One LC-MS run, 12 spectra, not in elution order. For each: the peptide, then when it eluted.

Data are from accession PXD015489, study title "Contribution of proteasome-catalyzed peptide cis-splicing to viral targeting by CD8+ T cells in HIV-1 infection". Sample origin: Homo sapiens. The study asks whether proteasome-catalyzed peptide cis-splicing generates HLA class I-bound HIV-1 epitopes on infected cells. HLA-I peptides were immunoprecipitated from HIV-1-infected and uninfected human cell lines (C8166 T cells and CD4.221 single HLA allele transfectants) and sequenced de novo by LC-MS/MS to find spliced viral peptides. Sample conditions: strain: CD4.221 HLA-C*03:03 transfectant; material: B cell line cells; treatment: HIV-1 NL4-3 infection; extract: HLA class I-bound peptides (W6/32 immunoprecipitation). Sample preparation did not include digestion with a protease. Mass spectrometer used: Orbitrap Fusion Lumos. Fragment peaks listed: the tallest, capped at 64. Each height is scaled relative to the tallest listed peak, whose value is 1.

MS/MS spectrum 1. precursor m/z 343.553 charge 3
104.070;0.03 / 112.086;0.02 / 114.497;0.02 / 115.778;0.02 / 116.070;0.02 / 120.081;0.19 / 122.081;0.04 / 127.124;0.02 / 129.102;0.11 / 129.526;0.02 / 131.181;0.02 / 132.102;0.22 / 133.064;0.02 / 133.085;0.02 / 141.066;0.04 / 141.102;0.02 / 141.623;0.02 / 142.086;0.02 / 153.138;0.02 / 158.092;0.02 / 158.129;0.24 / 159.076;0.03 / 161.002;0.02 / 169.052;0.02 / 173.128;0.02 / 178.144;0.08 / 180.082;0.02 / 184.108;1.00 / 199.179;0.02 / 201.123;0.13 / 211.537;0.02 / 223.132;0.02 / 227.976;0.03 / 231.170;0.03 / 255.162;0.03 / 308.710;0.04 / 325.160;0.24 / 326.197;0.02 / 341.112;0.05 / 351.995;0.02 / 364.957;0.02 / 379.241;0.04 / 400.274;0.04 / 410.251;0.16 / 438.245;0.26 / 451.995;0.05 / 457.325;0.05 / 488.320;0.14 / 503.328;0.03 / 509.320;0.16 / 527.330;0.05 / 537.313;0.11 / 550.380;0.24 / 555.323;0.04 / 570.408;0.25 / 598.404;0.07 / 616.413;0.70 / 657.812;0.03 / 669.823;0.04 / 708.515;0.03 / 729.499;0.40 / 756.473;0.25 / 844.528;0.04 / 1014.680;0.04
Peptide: IADIKRTVL, probability 0.99
Fragment annotation:
y1 +L 132.102
y2 +V 231.170
y4 +RT 488.320
y5 +K 616.413
y5²⁺ 308.710
y6 +I 729.499
y7 +D 844.528
y5-H2O 598.404
imm R-NH3 112.086
tR = 53.1 min

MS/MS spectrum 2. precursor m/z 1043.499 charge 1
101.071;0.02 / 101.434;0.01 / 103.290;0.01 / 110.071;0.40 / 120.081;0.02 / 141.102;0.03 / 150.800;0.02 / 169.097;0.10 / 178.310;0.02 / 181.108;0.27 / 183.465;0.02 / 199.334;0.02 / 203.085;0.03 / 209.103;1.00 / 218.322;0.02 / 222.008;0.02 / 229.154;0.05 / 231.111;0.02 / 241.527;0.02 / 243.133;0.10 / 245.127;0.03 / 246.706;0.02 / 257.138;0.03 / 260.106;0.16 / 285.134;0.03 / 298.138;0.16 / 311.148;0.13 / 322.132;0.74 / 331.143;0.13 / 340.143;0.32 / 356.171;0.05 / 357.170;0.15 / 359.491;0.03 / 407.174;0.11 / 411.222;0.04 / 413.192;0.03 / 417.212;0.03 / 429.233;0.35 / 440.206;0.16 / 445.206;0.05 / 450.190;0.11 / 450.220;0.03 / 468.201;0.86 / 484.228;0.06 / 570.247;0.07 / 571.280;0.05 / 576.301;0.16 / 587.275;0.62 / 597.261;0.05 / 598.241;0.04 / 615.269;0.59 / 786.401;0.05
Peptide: HAMQFPAEL, probability 0.99
Fragment annotation:
y4 429.233
y5 +F 576.301
b2 +HA 209.103
b3 +M 340.143
b4 +Q 468.201
b5 +F 615.269
y2-H2O 243.133
y4-H2O 411.222
b4-H2O 450.190
b5-H2O 597.261
b5-NH3 598.241
a2 181.108
a4 440.206
a5 587.275
internal-PA-CO 141.102
internal-PA 169.097
internal-AM 203.085
internal-FP 245.127
internal-MQ 260.106
internal-PAE 298.138
internal-AMQ 331.143
internal-MQF 407.174
internal-FPAE 445.206
imm Q 101.071
imm H 110.071
imm F 120.081
tR = 79.7 min

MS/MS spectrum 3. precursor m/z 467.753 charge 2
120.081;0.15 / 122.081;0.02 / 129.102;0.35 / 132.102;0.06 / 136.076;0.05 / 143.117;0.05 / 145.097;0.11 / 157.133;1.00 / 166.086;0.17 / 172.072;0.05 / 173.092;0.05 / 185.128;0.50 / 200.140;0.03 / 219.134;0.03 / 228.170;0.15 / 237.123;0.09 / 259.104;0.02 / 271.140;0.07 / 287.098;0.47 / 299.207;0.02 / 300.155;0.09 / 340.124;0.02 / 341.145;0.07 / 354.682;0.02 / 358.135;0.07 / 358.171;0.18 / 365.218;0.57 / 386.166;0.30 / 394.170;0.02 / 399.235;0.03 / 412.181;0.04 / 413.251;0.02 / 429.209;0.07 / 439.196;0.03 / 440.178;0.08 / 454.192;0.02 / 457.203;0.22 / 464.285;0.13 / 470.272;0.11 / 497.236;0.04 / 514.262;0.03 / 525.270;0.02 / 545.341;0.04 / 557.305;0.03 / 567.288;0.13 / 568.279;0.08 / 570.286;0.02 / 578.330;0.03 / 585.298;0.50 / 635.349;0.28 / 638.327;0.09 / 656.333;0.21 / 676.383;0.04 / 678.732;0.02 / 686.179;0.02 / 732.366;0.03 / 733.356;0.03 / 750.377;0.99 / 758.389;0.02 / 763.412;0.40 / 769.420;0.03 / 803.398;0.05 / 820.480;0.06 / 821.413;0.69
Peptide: LADGNVKAF, probability 0.99
Fragment annotation:
y1 +F 166.086
y2 +A 237.123
y3 +K 365.218
y4 +V 464.285
y5 +N 578.330
y6 +G 635.349
y7 +D 750.377
y8 +A 821.413
b2 +LA 185.128
b3 +D 300.155
b6 +GNV 570.286
b8 +KA 769.420
y7-H2O 732.366
y7-NH3 733.356
y8-H2O 803.398
b5-NH3 454.192
a2 157.133
internal-GN 172.072
internal-KA 200.140
internal-VK 228.170
internal-GNV 271.140
internal-DGN 287.098
internal-VKA 299.207
internal-ADGN 358.135
internal-DGNV 386.166
internal-GNVK 399.235
internal-NVKA 413.251
imm F 120.081
tR = 51.7 min

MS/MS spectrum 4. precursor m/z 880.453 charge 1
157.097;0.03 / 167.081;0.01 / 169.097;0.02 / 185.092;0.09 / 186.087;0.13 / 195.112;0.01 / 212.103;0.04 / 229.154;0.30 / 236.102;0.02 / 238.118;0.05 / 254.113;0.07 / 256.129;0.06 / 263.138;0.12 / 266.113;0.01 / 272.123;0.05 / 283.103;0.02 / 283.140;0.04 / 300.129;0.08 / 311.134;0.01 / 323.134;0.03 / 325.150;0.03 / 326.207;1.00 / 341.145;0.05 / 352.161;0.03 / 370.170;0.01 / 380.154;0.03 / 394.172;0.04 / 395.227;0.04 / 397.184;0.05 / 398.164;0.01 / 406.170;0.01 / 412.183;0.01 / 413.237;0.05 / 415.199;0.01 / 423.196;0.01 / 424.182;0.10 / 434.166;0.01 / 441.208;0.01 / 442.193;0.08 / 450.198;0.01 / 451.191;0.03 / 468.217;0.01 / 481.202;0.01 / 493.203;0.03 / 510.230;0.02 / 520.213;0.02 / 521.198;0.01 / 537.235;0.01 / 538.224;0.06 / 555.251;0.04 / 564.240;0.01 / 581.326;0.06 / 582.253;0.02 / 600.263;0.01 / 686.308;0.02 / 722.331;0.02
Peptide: NANPASPPL, probability 0.99
Fragment annotation:
y2 +PL 229.154
y3 +P 326.207
y4 +S 413.237
y6 +PA 581.326
b2 +NA 186.087
b3 +N 300.129
b4 +P 397.184
b5 +A 468.217
b6 +S 555.251
y4-H2O 395.227
b4-NH3 380.154
b5-NH3 451.191
b6-H2O 537.235
b6-NH3 538.224
internal-SP-CO 157.097
internal-SP-H2O 167.081
internal-PA 169.097
internal-SP 185.092
internal-PP 195.112
internal-NP 212.103
internal-PAS-H2O 238.118
internal-PAS 256.129
internal-ANP 283.140
internal-NPAS 370.170
tR = 57.1 min

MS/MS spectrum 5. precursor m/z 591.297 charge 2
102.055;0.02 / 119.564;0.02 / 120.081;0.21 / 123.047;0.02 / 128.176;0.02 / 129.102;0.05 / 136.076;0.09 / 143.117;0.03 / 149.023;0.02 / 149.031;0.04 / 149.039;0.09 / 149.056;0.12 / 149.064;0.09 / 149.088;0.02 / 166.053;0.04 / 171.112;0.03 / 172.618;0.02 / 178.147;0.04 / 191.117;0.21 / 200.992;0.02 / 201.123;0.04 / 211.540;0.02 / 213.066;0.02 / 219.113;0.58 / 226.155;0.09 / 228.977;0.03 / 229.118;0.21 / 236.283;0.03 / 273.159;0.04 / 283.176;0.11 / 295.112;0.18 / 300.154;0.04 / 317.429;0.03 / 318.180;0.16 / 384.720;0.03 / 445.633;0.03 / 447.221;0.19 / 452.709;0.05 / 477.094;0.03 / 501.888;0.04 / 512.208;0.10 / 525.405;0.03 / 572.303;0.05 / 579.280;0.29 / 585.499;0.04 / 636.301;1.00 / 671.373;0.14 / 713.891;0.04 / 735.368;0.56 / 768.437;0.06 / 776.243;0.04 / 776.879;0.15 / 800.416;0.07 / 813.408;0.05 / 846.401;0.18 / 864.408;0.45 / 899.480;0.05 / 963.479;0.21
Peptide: FAVEVGPKSTM[+15.9949], probability 0.99
Fragment annotation:
y1 +M[+15.9949] 166.053
y5 579.280
y6 +G 636.301
y7 +V 735.368
y8 +E 864.408
y9 +V 963.479
b2 +FA 219.113
b3 +V 318.180
b4 +E 447.221
y6-CH4SO 572.303
y7-CH4SO 671.373
y8-CH4SO 800.416
y8-H2O 846.401
y9-CH4SO 899.480
a2 191.117
internal-AV-CO 143.117
internal-AV 171.112
internal-VE-CO 201.123
internal-PK 226.155
internal-VE 229.118
internal-GPK 283.176
internal-AVE 300.154
imm E 102.055
imm F 120.081
tR = 56.1 min

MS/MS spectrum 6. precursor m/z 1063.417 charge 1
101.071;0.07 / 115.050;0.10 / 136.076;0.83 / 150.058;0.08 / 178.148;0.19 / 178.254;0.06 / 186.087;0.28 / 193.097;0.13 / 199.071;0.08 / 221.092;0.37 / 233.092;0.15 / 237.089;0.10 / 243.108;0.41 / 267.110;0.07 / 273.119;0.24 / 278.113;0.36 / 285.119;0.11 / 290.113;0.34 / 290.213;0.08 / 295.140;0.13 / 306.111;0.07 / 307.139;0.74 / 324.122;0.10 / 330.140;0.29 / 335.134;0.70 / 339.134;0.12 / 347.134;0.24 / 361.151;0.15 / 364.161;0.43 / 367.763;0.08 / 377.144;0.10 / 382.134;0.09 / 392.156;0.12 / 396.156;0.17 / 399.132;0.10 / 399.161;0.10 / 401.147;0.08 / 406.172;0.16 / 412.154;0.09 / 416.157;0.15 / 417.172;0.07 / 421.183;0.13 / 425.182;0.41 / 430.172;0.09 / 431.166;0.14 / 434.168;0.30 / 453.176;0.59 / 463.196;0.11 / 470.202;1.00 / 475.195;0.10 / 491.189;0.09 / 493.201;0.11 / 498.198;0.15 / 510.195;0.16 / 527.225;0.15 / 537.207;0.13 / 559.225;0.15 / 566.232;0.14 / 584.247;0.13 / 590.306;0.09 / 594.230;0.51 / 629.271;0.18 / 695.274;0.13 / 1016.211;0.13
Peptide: YGGGYGGQSSM, probability 0.99
Fragment annotation:
y1 +M 150.058
y2 +S 237.089
y3 +S 324.122
b2 +YG 221.092
b3 +G 278.113
b4 +G 335.134
b5 +Y 498.198
y3-H2O 306.111
y4-H2O 434.168
y5-H2O 491.189
b6-H2O 537.207
b7-H2O 594.230
a2 193.097
a4 307.139
a5 470.202
internal-GGQ 243.108
internal-GQS 273.119
internal-GGQS 330.140
internal-YGGQ 406.172
imm Q 101.071
imm Y 136.076
tR = 48.8 min

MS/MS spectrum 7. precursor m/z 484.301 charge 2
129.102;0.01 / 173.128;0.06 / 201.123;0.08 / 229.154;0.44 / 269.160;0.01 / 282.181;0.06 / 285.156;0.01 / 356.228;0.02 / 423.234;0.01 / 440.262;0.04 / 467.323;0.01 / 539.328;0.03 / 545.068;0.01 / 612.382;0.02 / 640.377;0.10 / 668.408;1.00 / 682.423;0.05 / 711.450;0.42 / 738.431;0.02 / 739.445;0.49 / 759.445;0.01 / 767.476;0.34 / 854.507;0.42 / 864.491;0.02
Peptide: LSVPRSVPL, probability 0.99
Fragment annotation:
y2 +PL 229.154
y6 668.408
y7 +V 767.476
y8 +S 854.507
b2 +LS 201.123
b6 640.377
b7 +V 739.445
b3-H2O 282.181
a2 173.128
a6 612.382
a7 711.450
internal-SVPR 440.262
tR = 76.8 min

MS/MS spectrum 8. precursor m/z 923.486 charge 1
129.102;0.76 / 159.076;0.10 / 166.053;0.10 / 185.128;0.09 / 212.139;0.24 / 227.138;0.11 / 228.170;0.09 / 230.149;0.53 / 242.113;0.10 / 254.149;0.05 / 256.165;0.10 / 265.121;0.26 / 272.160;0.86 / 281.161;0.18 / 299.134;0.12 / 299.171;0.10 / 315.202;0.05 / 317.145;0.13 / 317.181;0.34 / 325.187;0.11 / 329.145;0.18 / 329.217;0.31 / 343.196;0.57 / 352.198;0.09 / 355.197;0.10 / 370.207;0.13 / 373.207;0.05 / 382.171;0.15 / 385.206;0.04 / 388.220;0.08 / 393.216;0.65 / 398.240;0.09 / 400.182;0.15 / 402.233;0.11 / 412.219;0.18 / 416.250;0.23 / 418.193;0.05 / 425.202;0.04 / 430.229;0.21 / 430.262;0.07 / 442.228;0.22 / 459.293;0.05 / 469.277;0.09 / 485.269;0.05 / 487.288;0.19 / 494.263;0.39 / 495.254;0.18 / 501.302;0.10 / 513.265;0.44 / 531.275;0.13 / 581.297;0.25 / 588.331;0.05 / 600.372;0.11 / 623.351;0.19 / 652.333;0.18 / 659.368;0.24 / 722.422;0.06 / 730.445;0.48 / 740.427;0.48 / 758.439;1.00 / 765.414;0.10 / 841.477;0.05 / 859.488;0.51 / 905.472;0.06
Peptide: SAIASTKVM[+15.9949], probability 0.99
Fragment annotation:
y1 +M[+15.9949] 166.053
y2 +V 265.121
y3 +K 393.216
y4 +T 494.263
y5 +S 581.297
y6 +A 652.333
y7 +I 765.414
b2 +SA 159.076
b3 +I 272.160
b4 +A 343.196
b5 +S 430.229
b6 +T 531.275
b7 +K 659.368
b8 +V 758.439
y3-CH4SO 329.217
y4-CH4SO 430.262
y6-CH4SO 588.331
b4-H2O 325.187
b5-H2O 412.219
b6-H2O 513.265
b8-H2O 740.427
a4 315.202
a5 402.233
a8 730.445
prec-CH4SO 859.488
prec-H2O 905.472
internal-AI 185.128
internal-TK-H2O 212.139
internal-KV 228.170
internal-TK 230.149
internal-AIA 256.165
internal-STK-H2O 299.171
internal-STK 317.181
internal-IAST 373.207
internal-ASTK 388.220
internal-STKV 416.250
tR = 29.8 min

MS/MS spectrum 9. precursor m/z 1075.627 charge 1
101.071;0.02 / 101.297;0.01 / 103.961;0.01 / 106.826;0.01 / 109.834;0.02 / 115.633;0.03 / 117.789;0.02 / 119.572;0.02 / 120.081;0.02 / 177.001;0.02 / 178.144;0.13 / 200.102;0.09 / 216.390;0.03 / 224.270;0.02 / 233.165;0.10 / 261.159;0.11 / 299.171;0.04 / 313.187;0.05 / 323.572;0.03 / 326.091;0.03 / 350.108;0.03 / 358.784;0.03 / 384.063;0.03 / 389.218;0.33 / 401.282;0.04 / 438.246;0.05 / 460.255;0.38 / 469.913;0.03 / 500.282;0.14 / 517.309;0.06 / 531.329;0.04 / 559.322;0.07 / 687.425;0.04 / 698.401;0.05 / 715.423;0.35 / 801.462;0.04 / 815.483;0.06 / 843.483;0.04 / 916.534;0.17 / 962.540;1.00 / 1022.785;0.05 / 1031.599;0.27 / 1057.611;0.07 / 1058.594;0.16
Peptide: FIQAVRQTL, probability 0.98
Fragment annotation:
y4 517.309
b2 +FI 261.159
b3 +Q 389.218
b4 +A 460.255
b5 +V 559.322
b6 +R 715.423
b7 +Q 843.483
y4-NH3 500.282
b6-NH3 698.401
a2 233.165
a5 531.329
a6 687.425
a7 815.483
prec-H2O 1057.611
prec-NH3 1058.594
internal-QA 200.102
internal-QAV 299.171
internal-IQA 313.187
imm Q 101.071
imm F 120.081
tR = 64.4 min

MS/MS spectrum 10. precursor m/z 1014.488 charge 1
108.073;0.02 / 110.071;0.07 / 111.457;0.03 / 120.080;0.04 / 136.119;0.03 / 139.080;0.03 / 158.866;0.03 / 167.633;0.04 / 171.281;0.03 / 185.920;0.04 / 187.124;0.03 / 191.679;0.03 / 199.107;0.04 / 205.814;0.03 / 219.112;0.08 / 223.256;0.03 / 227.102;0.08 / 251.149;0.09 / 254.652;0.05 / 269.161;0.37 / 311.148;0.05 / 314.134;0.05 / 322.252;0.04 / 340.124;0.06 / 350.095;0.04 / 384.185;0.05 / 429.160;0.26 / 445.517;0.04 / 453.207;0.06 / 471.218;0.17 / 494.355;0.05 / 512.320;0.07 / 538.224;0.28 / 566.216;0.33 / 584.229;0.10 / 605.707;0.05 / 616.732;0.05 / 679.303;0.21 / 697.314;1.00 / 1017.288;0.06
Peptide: FAVPESDHL, probability 0.99
Fragment annotation:
y2 +HL 269.161
y3 +D 384.185
y4 +S 471.218
y6 +PE 697.314
b2 +FA 219.112
y2-H2O 251.149
y4-H2O 453.207
y6-H2O 679.303
internal-PE-CO 199.107
internal-PE 227.102
internal-PES 314.134
internal-SDH 340.124
internal-PESD 429.160
internal-PESDH 566.216
imm H 110.071
imm F 120.080
tR = 69.4 min

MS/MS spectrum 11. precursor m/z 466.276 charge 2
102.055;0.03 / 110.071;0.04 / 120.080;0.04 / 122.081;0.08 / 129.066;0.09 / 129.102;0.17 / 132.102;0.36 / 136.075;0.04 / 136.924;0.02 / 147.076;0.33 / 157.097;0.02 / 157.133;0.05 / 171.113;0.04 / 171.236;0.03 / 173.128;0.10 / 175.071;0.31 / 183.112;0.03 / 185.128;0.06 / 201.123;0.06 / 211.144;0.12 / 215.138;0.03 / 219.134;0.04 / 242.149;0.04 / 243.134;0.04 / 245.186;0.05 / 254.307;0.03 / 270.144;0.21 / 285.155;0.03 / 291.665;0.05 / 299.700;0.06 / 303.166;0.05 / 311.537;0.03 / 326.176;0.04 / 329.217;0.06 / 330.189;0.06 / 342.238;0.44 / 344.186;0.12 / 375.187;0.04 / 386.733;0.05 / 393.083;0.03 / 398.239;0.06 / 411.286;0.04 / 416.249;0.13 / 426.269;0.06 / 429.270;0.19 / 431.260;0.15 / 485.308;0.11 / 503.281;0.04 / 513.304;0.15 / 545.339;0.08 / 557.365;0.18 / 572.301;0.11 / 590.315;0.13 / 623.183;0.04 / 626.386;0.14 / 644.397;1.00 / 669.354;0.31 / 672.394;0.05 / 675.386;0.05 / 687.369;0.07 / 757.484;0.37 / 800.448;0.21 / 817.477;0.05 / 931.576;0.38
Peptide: SSISKSPLL, probability 0.99
Fragment annotation:
y1 +L 132.102
y2 +L 245.186
y3 +P 342.238
y4 +S 429.270
y5 +K 557.365
y6 +S 644.397
y7 +I 757.484
b2 +SS 175.071
b4 +IS 375.187
b5 +K 503.281
b6 +S 590.315
b7 +P 687.369
b7²⁺ 344.186
b8 +L 800.448
y6-H2O 626.386
b3-H2O 270.144
b6-H2O 572.301
b7-H2O 669.354
a2 147.076
internal-SI-CO 173.128
internal-SI-H2O 183.112
internal-SI 201.123
internal-PL 211.144
internal-SKS-H2O 285.155
internal-SKS 303.166
internal-ISK 329.217
internal-SISK 416.249
internal-KSPL 426.269
tR = 56.8 min

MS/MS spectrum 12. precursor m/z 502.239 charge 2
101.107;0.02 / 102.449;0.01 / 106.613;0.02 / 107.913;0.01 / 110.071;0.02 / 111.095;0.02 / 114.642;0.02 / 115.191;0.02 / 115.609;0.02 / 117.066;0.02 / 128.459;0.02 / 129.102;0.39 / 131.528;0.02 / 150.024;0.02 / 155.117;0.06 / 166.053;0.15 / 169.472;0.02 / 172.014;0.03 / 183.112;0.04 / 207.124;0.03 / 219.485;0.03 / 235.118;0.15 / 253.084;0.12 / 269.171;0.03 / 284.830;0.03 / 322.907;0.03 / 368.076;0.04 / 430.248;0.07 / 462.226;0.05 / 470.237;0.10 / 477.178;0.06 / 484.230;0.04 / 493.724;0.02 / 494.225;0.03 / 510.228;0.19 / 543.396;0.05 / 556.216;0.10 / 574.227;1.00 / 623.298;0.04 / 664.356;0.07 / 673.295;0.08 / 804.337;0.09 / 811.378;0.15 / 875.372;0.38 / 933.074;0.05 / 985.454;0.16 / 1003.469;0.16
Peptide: KAMVPHSSM[+15.9949], probability 0.99
Fragment annotation:
y1 +M[+15.9949] 166.053
y2 +S 253.084
y4 +HS 477.178
y5 +P 574.227
y6 +V 673.295
y7 +M 804.337
y8 +A 875.372
b4 430.248
b6 +PH 664.356
y5-CH4SO 510.228
y5-H2O 556.216
y8-CH4SO 811.378
b2-NH3 183.112
a1 101.107
prec-CH4SO²⁺ 470.237
prec-NH3²⁺ 493.724
prec 1003.469
internal-PH-CO 207.124
internal-PH 235.118
imm H 110.071
tR = 24.8 min